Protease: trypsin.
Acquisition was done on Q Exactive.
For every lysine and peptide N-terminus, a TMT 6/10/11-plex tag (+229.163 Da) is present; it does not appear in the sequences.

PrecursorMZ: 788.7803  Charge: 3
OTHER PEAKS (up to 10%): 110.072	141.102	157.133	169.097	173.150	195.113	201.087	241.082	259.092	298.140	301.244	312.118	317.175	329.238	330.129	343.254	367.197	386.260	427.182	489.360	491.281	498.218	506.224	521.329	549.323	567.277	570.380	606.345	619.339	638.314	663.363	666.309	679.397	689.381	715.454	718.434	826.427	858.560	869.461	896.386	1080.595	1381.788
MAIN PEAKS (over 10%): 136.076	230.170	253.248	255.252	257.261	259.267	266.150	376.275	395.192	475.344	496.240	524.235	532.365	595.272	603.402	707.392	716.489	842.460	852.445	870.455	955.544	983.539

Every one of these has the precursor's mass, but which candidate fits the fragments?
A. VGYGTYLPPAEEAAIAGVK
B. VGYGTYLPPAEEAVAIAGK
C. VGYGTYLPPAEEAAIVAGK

A, sequence VGYGTYLPPAEEAAIAGVK. Matched fragment ions of the b and y series: 15 for A, 11 for B and 13 for C.

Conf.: high
What each peak is:
mz,ion
983.539,b7
870.455,b6
532.365,y3
603.402,y4
376.275,y1
524.235,internal PPAEE
395.192,internal PPAE
707.392,b5
842.460,a6
230.170,cleaved tag
955.544,a7
595.272,internal PPAEEA
475.344,y2
266.150,internal PPA
716.489,y5
852.445,b6-H2O
136.076,imm. Y
298.140,internal PAE
679.397,a5
689.381,b5-H2O
549.323,b3
329.238,b1
606.345,b4
427.182,internal PAEE
386.260,b2
195.113,internal PP
169.097,internal PA
1080.595,b8
301.244,a1
521.329,a3
858.560,y7
330.129,internal AEE
1381.788,y12
498.218,internal PAEEA
259.092,internal EE
201.087,internal AE
312.118,internal AEE-H2O
141.102,internal PA-CO
241.082,internal EE-H2O